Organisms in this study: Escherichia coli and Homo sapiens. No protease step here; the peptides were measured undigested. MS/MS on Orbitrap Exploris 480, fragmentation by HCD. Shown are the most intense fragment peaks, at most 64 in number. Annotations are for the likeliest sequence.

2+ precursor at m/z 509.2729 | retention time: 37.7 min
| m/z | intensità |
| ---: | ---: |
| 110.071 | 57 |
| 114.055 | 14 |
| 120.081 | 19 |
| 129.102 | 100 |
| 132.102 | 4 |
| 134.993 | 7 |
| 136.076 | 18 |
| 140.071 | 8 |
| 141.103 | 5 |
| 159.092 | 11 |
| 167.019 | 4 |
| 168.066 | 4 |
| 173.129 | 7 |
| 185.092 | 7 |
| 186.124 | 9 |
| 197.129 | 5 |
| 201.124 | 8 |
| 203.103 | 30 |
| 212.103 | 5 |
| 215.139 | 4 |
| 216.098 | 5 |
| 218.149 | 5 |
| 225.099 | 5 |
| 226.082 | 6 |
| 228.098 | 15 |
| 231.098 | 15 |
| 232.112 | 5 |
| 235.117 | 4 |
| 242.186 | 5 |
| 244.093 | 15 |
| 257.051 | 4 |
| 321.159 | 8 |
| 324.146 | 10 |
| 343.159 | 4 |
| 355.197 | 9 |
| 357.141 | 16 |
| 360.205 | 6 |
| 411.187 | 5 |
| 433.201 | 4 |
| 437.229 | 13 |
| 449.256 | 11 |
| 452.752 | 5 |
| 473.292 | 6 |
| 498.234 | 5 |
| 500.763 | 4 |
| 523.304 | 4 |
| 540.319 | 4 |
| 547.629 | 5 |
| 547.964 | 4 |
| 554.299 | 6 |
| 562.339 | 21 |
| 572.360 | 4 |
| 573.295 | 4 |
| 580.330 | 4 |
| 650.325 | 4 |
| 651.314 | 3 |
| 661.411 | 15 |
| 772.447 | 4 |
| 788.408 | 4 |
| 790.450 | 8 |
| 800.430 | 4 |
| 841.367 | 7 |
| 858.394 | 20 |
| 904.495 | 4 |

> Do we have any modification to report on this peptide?
Yes. The peptide carries the following: acetylation on the N-terminus.

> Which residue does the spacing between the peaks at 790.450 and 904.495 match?
Gap 114.045: asparagine (N), residue mass 114.043.

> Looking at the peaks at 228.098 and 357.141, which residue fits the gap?
The gap equals 129.043 and corresponds to glutamate (E), which has a residue mass of 129.043.

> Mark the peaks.
562.339 = y5 | 357.141 = b3 | 661.411 = y6 | 228.098 = b2 | 114.055 = b1 | 449.256 = y4 | 321.159 = y3 | 790.450 = y7 | 201.124 = y2-NH3 | 360.205 = int(KCK) | 473.292 = int(IKCK) | 452.752 = y8++ | 218.149 = y2 | 904.495 = y8 | 772.447 = y7-H2O | 500.763 = precursor-NH3++

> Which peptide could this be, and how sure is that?
1) [Acetyl]-ANEVIKCKA (prob. 99%)

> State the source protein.
Alcohol dehydrogenase class-3 (ADH5, P11766, Homo sapiens), residues 2 to 10.

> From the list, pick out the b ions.
b1, b2 and b3.

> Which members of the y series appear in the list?
y2, y3, y4, y5, y6, y7 and y8.

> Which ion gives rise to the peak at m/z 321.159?
Ion: y3. m/z: 321.159. Corresponds to the last 3 residues (CKA), charge 1+.